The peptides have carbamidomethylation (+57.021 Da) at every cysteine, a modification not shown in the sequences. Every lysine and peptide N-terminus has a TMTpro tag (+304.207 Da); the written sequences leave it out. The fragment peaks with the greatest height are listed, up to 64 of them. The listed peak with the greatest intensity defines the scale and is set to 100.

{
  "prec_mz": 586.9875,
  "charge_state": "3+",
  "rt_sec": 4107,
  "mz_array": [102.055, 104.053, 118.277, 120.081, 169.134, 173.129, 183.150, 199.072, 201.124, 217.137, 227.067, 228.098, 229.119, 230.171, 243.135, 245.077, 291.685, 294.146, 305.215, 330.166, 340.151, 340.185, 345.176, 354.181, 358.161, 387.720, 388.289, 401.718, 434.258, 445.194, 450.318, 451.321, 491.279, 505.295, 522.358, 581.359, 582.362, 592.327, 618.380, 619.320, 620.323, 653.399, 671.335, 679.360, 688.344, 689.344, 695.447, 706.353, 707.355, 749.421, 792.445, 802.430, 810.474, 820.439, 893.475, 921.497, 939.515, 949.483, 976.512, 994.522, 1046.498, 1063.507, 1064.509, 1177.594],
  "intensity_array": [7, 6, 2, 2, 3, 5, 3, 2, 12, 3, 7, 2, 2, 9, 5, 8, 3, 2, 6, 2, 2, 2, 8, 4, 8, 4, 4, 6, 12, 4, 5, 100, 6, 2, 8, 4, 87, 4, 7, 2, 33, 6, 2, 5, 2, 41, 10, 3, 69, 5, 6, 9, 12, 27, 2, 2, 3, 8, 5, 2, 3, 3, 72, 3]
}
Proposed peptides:
1. EGESLEDLMK: 99%
PTMs: only the fixed ones
Share of listed intensity explained: 84%
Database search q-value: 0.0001
Protein match: Plastin-2 (Lcp1, Q61233)
Location: 254-263
Species: Mus musculus
Precursor neutral mass: 1757.941 Da
Fragment matches: y1 451.32 | y2 582.36 | y2(2+) 291.69 | y3 695.45 | y4 810.47 | y5 939.52 | b1 434.26 | b2 491.28 | b3 620.32 | b4 707.36 | b5 820.44 | b6 949.48 | b7 1064.51 | b8 1177.59 | b4-18 689.34 | b5-18 802.43 | b7-18 1046.50 | a3 592.33 | a4 679.36 | a5 792.45 | SL-28 internal 173.13 | SL internal 201.12 | ED-18 internal 227.07 | DL internal 229.12 | LE internal 243.14 | ED internal 245.08 | ESL internal 330.17 | LED-18 internal 340.15 | LED internal 358.16 | SLED internal 445.19 | imm(E) 102.06 | imm(M) 104.05 | intact tag 305.22
Likely also present: EALMSGTLMAK (3+, m/z 587.34): b2 505.30 | y2 522.36 | b3 618.38 | y3 653.40 | b4 749.42 | b6 893.48 | b7 994.52

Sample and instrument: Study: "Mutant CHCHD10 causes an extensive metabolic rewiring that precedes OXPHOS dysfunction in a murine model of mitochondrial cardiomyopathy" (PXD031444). Taxonomy: Mus musculus. Conditions of this sample: material: heart. The peptides come from proteins digested with trypsin. The measurements used Orbitrap Fusion Lumos as the mass spectrometer and HCD for fragmentation.